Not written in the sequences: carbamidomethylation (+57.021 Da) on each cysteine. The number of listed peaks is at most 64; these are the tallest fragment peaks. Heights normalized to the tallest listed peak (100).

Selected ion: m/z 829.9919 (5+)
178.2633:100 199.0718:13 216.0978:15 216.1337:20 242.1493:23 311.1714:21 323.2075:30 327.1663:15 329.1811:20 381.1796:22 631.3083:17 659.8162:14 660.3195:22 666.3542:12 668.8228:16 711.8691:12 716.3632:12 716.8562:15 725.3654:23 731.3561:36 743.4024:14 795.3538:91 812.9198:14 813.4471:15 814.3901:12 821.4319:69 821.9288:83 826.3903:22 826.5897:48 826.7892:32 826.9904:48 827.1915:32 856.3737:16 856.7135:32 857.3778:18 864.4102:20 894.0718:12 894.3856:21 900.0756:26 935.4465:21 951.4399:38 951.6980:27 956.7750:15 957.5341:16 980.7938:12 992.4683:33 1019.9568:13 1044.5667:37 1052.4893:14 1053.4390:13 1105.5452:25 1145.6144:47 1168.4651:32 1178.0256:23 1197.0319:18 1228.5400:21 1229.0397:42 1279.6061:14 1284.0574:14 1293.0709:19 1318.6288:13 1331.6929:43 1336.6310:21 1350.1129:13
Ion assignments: 795.3538 = y7, 826.5897 = precursor-NH3⁵⁺, 826.9904 = precursor-NH3⁵⁺ iso2, 1229.0397 = y21²⁺ iso1, 731.3561 = y7-CH4SO, 827.1915 = precursor-NH3⁵⁺ iso3, 826.7892 = precursor-NH3⁵⁺ iso1, 1168.4651 = y10, 323.2075 = int KPP, 725.3654 = b14²⁺, 242.1493 = int AGI, 1178.0256 = y20²⁺, 660.3195 = b13-H2O²⁺ iso1, 381.1796 = y3, 826.3903 = precursor-H2O⁵⁺, 1228.5400 = y21²⁺, 894.3856 = y15²⁺, 1336.6310 = b13, 216.1337 = y2-H2O, 631.3083 = b12-H2O²⁺, 668.8228 = b13²⁺, 716.8562 = b14-NH3²⁺, 327.1663 = b3-H2O, 1284.0574 = y22-NH3²⁺, 659.8162 = b13-H2O²⁺, 1279.6061 = b12, 1053.4390 = y9, 1318.6288 = b13-H2O, 199.0718 = b2-H2O, 716.3632 = b14-H2O²⁺
Putative peptide: ESKPPKPADEEAGIIQTSTEHIFSEQKDEEPTTDM[Oxidation]SK
Match confidence: highly likely
Calculated monoisotopic mass: 4144.9270 Da | Intensity explained: 46% | Bond coverage: 10 of 36 | Protein match: Microtubule-associated protein (MAP2, A0A8I5R684) | Observed mass: 4144.923 Da | Residues whose order the peaks leave open: E1-A12, I15-Q16, S18-I22, F23-K27, P31-D34, M35-K37

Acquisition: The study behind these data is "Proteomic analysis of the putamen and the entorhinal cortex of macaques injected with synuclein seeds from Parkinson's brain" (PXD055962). Conditions of this sample: organism: Papio (baboon). The protein sample was treated with trypsin for digestion. Measured on Orbitrap Fusion Lumos (HCD).